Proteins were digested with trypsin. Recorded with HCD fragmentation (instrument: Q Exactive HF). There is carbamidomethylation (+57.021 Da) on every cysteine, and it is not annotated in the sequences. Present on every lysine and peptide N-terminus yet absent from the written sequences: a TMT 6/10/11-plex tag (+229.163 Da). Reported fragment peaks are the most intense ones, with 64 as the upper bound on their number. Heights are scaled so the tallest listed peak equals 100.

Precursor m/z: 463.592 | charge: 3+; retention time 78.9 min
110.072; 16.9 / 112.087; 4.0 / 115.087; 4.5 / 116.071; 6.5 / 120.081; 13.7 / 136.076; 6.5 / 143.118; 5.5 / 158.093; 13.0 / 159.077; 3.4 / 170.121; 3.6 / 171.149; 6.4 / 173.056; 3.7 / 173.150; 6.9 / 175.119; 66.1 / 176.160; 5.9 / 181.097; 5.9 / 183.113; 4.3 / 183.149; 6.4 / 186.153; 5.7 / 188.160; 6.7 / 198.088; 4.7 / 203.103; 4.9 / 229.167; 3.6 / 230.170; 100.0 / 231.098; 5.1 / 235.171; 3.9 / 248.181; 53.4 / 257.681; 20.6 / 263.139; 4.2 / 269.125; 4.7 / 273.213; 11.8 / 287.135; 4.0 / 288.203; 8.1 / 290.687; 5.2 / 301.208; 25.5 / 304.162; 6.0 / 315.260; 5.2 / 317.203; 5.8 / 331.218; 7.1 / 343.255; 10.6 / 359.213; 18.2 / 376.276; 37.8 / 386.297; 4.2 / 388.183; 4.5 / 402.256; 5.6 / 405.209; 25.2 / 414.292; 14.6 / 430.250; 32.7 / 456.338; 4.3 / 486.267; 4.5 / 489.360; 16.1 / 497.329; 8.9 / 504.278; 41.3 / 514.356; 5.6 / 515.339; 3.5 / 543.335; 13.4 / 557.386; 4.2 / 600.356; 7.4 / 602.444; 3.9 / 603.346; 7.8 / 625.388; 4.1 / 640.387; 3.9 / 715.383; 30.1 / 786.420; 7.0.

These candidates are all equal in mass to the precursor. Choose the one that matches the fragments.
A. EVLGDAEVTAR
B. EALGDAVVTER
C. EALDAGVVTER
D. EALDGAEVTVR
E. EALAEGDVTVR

(B)
The number of matched b and y ions is 2 for A, 11 for B, 9 for C, 7 for D and 4 for E.

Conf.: 99%
Assignments:
R-NH3 immonium 112.087
y1-NH3 158.093
y1 175.119
tag ion 230.170
y2-NH3 287.135
y2 304.162
a1 331.218
b1 359.213
y3-NH3 388.183
a2 402.256
y3 405.209
b2 430.250
y4-H2O 486.267
y4 504.278
a3 515.339
b3 543.335
b4 600.356
y5 603.346
b5 715.383
b6 786.420